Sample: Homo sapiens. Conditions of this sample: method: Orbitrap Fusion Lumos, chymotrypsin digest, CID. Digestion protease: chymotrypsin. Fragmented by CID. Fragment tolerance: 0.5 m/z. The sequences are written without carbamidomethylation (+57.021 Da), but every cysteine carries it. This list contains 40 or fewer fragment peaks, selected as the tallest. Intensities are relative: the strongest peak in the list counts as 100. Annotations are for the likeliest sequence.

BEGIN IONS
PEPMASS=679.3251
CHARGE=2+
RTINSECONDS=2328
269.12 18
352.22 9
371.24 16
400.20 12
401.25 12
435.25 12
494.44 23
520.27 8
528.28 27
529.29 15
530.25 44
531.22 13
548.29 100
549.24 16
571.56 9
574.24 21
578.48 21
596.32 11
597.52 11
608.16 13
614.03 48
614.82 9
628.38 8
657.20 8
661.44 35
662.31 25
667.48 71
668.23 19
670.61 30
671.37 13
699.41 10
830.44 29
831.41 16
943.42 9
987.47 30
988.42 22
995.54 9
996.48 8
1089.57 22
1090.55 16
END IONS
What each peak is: 830.44 (y7), 1089.57 (y9), 269.12 (b2), 400.20 (b3), 528.28 (b4), 995.54 (b8), 578.48 (b9^2+), 608.16 (b5-17), 614.03 (y10^2+ or b10^2+), 670.61 (parent-18^2+), 831.41 (y7 13C), 1090.55 (y9 13C)
Best hit: MHMQPKEICAL
Est. probability: 99%
Runners-up: n/a
PTMs: only the fixed ones; Formula: C57H96N16O16S3; Monoisotopic mass: 1356.6352 Da; Precursor error: +0.3 ppm; Explained intensity: 31%; Bonds covered: 5 of 10; Source protein: Prosaposin (PSAP, P07602); Position in protein: 257-267; Precursor neutral mass: 1356.636 Da; Specificity: one end was not made by the enzyme; Stretches of unproven order: M1-H2, P5-I8, A10-L11